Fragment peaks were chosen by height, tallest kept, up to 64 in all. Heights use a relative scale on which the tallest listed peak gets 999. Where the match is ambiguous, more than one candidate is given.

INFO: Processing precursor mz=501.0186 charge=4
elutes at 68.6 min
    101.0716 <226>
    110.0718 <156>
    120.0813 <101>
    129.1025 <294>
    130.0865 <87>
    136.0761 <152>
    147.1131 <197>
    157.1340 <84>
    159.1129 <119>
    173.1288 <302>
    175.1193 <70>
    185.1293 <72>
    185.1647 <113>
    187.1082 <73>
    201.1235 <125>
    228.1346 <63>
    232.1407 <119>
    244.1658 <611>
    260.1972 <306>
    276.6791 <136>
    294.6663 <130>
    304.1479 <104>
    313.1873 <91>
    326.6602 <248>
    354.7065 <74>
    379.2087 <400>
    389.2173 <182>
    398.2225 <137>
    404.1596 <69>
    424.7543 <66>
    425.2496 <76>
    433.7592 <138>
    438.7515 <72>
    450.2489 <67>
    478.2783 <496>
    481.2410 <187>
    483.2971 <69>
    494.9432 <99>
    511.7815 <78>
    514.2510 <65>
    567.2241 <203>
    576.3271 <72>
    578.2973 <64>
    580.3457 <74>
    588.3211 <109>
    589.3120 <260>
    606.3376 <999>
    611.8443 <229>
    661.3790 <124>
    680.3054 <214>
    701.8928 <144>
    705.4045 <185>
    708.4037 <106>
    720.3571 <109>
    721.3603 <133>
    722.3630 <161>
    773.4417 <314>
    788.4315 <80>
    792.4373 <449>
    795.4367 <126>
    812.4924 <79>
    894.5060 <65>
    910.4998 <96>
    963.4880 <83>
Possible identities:
1. C(+57.02)KDYIVALQHPVTTDIK [0.99]
Intensity explained: 27%
Cleavages seen: 9 of 16
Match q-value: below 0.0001
From protein: Bifunctional UDP-N-acetylglucosamine 2-epimerase/N-acetylmannosamine kinase (Gne, Q91WG8)
Organism: Mus musculus
Precursor neutral mass: 2000.045 Da
Residues whose order the peaks leave open: C1-D3, L8-Q9, P11-D15
Fragment annotation:
147.11  y1 +K
260.20  y2 +I
773.44  y7
910.50  y8 +H
576.33  y10++ +LQ
611.84  y11++ +A
661.38  y12++ +V
404.16  b3 +C(+57.02)KD
567.22  b4 +Y
680.31  b5 +I
129.10  y1-H2O
130.09  y1-NH3
450.25  internal ALQH
514.25  internal PVTTD
101.07  imm. Q
110.07  imm. H
136.08  imm. Y
Likely co-fragmented peptide: PSKGPLQSVQVFGR (3+), giving y1 175.12, y2 232.14, b3 313.19, y3 379.21, y4 478.28, b6 580.35, y5 606.34, y6 705.40, b7 708.40, y7 792.44, b8 795.44, b9 894.51

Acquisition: Species sampled: Mus musculus. Conditions of this sample: genotype: wild type; health: healthy. Digested with trypsin. Mass spectrometer: Q Exactive HF-X. Fragmentation method: HCD.